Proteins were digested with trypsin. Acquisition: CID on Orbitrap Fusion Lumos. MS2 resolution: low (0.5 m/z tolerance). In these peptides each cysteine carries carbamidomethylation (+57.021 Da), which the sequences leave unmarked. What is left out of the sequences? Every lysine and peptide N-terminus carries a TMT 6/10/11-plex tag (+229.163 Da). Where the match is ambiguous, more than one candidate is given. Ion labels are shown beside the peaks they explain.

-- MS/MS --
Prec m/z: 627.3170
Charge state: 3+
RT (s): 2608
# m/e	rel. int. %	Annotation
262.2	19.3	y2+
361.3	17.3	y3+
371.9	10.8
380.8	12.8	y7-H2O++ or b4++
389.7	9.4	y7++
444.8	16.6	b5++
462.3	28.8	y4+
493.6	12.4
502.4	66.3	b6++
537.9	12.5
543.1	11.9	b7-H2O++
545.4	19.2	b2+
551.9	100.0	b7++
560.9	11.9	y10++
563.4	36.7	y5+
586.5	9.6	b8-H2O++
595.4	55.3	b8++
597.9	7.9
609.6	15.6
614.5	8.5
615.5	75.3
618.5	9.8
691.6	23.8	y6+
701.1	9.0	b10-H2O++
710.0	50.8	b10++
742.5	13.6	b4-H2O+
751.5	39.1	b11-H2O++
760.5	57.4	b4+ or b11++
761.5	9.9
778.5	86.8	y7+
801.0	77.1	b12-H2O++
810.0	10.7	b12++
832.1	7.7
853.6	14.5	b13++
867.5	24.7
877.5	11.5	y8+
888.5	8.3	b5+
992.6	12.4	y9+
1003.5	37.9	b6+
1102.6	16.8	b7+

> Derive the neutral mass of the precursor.
1878.929 Da, from (m/z − 1.00728) × 3.

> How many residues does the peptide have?
It contains 14 residues.

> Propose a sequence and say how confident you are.
#1 WESQQDVSQTTVSR	99%

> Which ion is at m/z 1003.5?
It is b6+ at m/z 1003.5: the first 6 residues (WESQQD), charge 1+.

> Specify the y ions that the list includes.
y2, y3, y4, y5, y6, y7, y8, y9 and y10.